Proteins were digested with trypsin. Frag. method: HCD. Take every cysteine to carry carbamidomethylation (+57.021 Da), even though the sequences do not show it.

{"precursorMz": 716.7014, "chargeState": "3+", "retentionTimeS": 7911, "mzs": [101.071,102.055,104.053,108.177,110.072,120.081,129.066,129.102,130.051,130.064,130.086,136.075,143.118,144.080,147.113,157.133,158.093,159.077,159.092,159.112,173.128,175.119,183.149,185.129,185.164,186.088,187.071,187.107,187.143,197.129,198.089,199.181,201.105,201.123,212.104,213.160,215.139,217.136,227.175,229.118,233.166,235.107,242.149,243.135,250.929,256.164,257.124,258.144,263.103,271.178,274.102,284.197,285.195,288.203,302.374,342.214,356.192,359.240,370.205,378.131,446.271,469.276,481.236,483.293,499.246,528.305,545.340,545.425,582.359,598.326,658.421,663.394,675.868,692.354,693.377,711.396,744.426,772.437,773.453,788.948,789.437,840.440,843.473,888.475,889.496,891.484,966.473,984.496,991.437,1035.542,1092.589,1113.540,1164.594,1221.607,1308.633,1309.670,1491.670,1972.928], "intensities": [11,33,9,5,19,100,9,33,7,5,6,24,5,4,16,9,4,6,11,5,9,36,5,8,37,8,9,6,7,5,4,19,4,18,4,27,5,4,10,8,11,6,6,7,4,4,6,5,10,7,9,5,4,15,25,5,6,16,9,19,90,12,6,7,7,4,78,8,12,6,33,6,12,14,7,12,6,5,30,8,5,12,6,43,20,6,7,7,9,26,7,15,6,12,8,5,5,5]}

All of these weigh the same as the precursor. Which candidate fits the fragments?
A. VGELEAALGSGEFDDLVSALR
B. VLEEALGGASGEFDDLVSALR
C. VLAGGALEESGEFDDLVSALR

Answer: C, VLAGGALEESGEFDDLVSALR.

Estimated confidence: 99%
Fragment annotation:
y1	175.12
y2	288.20
y3	359.24
y4	446.27
y5	545.34
y6	658.42
y7	773.45
y8	888.48
y9	1035.54
y10	1164.59
y11	1221.61
y12	1308.63
b2	213.16
b3	284.20
b6	469.28
b7	582.36
b8	711.40
b9	840.44
b11	984.50
b12	1113.54
y1-NH3	158.09
y2-NH3	271.18
y3-NH3	342.21
a2	185.16
int(AG-CO)	101.07
int(AG)	129.07
int(LA-CO)	157.13
int(SA)	159.08
int(VS-CO)	159.11
int(LA)	185.13
int(AGG)	186.09
int(GE)	187.07
int(VS)	187.11
int(DL-CO)	201.12
int(LE-CO)	215.14
int(DL)	229.12
int(FD-CO)	235.11
int(LAG)	242.15
int(LE)	243.14
int(AGGA)	257.12
int(VSA)	258.14
int(FD)	263.10
int(ESG)	274.10
int(FDD)	378.13
imm E	102.06
imm F	120.08